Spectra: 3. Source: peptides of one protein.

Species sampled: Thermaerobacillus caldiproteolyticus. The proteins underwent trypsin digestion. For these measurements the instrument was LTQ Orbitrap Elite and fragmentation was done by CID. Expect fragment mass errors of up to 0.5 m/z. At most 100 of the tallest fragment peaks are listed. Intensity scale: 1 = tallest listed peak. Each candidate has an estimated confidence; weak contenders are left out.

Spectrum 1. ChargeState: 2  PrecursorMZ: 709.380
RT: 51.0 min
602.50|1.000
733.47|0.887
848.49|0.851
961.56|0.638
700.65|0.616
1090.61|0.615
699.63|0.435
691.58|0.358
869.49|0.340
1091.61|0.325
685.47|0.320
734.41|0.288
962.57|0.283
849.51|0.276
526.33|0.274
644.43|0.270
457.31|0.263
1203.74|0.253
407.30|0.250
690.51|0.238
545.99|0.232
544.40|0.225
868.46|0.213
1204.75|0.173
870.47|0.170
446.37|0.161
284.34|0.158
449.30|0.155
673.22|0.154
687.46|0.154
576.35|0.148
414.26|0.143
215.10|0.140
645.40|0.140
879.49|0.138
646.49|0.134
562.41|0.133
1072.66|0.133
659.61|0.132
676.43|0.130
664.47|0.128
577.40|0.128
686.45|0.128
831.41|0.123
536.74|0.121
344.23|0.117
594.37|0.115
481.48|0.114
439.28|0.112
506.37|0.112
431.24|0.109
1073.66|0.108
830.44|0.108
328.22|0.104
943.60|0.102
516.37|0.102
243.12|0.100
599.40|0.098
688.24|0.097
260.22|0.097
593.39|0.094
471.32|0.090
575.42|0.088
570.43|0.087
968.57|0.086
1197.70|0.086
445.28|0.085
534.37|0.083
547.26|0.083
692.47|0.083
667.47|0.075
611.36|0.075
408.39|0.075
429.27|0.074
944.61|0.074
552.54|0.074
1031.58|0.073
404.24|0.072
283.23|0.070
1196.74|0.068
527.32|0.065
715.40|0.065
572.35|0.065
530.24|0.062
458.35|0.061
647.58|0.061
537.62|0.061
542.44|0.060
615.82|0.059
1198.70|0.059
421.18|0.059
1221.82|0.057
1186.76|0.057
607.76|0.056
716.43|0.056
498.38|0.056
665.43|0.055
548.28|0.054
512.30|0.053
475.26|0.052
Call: TLIELDGTENKGK
Match confidence: very high
Ion assignments: b2 = 215.10 | b3 = 328.22 | b4-H2O = 439.28 | y4 = 446.37 | b4 = 457.31 | b4 isotope = 458.35 | y9 2+ = 481.48 | a5 = 542.44 | y10 2+ = 545.99 | b5-H2O = 552.54 | b5 = 570.43 | y5 = 575.42 | y11 2+ = 602.50 | b6-H2O = 667.47 | y6 = 676.43 | b6 = 685.47 | b6 isotope = 686.45 | precursor-H2O 2+ = 700.65 | y7-H2O = 715.40 | y7 = 733.47 | y7 isotope = 734.41 | y8-H2O = 830.44 | y8-NH3 = 831.41 | y8 = 848.49 | y8 isotope = 849.51 | y9-H2O = 943.60 | y9 = 961.56 | y9 isotope = 962.57 | y10 = 1090.61 | y10 isotope = 1091.61 | b11-H2O = 1196.74 | b11-NH3 = 1197.70 | b11-NH3 isotope = 1198.70 | y11 = 1203.74 | y11 isotope = 1204.75

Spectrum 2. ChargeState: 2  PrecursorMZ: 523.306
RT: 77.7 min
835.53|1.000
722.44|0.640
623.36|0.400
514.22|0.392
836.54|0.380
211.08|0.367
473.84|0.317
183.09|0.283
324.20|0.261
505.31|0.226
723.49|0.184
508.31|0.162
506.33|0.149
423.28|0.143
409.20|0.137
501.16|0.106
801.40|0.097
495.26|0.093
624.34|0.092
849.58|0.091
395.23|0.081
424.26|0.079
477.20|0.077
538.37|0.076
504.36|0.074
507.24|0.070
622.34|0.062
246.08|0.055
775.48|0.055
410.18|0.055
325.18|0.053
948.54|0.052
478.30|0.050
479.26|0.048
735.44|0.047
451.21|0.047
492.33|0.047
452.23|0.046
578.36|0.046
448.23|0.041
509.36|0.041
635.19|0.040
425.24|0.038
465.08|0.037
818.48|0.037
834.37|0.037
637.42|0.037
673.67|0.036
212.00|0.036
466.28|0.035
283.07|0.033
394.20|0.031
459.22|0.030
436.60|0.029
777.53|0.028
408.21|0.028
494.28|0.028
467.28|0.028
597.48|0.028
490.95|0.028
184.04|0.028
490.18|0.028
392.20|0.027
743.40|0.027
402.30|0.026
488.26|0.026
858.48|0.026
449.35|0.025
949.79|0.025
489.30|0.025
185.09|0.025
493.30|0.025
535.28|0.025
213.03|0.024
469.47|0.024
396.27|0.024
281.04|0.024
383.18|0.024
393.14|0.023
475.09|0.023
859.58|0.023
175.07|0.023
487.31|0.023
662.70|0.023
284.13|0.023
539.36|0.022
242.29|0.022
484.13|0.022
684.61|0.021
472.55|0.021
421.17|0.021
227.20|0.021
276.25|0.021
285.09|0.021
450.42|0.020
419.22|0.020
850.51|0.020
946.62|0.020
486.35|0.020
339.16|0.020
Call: PIIVDVYAR
Match confidence: very high
Ion assignments: y1 = 175.07 | a2 = 183.09 | b2 = 211.08 | b3 = 324.20 | y3-NH3 = 392.20 | y3 = 409.20 | b4 = 423.28 | y4 = 508.31 | y4 isotope = 509.36 | precursor-H2O 2+ = 514.22 | b5 = 538.37 | b5 isotope = 539.36 | y5 = 623.36 | y5 isotope = 624.34 | b6 = 637.42 | y6 = 722.44 | y6 isotope = 723.49 | y7-NH3 = 818.48 | y7 = 835.53 | y7 isotope = 836.54 | y8 = 948.54

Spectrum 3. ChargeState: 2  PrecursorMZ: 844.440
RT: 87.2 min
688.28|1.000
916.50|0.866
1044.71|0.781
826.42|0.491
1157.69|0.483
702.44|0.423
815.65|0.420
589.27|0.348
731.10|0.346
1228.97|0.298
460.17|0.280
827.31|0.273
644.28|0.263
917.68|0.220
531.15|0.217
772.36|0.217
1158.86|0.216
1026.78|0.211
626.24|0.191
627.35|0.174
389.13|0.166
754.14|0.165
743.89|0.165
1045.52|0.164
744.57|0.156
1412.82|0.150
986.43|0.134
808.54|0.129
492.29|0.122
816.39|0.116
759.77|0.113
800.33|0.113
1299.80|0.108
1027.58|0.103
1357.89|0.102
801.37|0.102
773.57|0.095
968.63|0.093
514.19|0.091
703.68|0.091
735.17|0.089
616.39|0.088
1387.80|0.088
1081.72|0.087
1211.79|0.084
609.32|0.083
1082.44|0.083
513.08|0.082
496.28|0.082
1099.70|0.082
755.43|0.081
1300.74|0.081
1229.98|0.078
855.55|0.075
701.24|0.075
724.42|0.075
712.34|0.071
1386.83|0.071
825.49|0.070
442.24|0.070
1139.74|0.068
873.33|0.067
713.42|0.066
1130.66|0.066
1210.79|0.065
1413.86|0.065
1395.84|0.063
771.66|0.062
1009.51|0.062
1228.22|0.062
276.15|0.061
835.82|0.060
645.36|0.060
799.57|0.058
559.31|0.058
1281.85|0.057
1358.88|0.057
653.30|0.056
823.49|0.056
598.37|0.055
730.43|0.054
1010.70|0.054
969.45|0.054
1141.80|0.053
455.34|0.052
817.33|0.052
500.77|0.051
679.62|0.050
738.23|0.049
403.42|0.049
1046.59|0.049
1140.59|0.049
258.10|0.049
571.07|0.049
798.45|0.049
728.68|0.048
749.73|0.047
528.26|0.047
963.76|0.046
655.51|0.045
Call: SNEEALQTIIEAIEK
Match confidence: very high
Ion assignments: y2-H2O = 258.10 | y2 = 276.15 | y3 = 389.13 | b4 or y4 = 460.17 | b5-H2O = 513.08 | b5-NH3 = 514.19 | b5 = 531.15 | y5 = 589.27 | a6 = 616.39 | b6-H2O = 626.24 | b6 = 644.28 | b6 isotope = 645.36 | y12 2+ = 679.62 | y6 = 702.44 | y13 2+ = 743.89 | b7-NH3 = 755.43 | b7 = 772.36 | y7-NH3 = 798.45 | y7 = 815.65 | b8 = 873.33 | y8 = 916.50 | y8 isotope = 917.68 | b9 = 986.43 | y9 = 1044.71 | y9 isotope = 1045.52 | b10-NH3 = 1082.44 | b10 = 1099.70 | y10-H2O = 1139.74 | y10 = 1157.69 | y10 isotope = 1158.86 | y11 = 1228.97 | y11 isotope = 1229.98 | b12 = 1299.80 | b12 isotope = 1300.74 | y12 = 1357.89 | y12 isotope = 1358.88 | b13-NH3 = 1395.84 | b13 = 1412.82 | b13 isotope = 1413.86

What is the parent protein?
Enolase (eno, A0A7W0BZ67).

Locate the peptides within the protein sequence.
PIIVDVYAR (2-10), TLIELDGTENKGK (93-105), SNEEALQTIIEAIEK (214-228).

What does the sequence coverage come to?
37 of 430 residues; coverage 9%.